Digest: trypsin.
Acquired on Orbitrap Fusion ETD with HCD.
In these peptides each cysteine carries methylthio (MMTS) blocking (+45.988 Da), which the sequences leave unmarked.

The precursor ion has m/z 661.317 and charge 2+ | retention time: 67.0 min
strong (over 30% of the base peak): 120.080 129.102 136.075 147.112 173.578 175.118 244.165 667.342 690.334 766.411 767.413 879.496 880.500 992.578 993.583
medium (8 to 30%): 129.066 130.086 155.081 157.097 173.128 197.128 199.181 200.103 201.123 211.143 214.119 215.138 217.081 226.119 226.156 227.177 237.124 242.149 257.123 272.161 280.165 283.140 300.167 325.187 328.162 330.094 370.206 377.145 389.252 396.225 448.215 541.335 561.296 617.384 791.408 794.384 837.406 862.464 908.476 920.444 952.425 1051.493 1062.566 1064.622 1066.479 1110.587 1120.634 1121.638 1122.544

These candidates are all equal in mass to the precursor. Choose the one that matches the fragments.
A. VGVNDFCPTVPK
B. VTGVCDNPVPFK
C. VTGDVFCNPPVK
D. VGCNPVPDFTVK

Selected: A, VGVNDFCPTVPK.

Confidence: 99%
Annotated peaks: 147.112 is y(1), 244.165 is y(2), 541.335 is y(5), 690.334 is y(6), 837.406 is y(7), 952.425 is y(8), 1066.479 is y(9), 157.097 is b(2), 370.206 is b(4), 130.086 is y(1)-17, 226.156 is y(2)-18, 129.102 is a(2), 377.145 is int. NDF, 120.080 is imm. F
Probably co-isolated: GAAGALLVYDITR [z=2] - 129.066 is b(2), 175.118 is y(1), 200.103 is b(3), 257.123 is b(4), 328.162 is b(5), 389.252 is y(3), 667.342 is y(5), 766.411 is y(6), 879.496 is y(7), 992.578 is y(8), 1120.634 is y(10)